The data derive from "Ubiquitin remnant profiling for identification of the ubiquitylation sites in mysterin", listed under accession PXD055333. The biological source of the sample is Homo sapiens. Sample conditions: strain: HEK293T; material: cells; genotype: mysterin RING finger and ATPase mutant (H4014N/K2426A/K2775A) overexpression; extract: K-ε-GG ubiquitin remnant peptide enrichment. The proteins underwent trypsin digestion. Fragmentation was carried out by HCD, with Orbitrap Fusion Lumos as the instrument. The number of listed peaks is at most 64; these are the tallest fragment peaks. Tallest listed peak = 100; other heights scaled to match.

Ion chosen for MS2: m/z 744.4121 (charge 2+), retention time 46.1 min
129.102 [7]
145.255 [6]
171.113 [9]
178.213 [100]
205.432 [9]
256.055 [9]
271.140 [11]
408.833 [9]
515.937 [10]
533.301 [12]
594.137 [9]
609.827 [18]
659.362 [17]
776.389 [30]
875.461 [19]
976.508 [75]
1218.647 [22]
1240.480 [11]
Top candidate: VAVK(gg)TVNESASLR
Probability: 99%
Other contenders: none close
Elemental formula: C62H110N20O22
Theoretical neutral mass: 1486.8104 Da
Bonds covered: 6 of 12
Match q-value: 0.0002
Source protein: Insulin receptor (INSR, P06213)
Species: Homo sapiens
Fragment ions: 533.30 [y5]; 776.39 [y7]; 875.46 [y8]; 976.51 [y9]; 1218.65 [y10]; 609.83 [y10++]; 659.36 [y11++]; 171.11 [b2]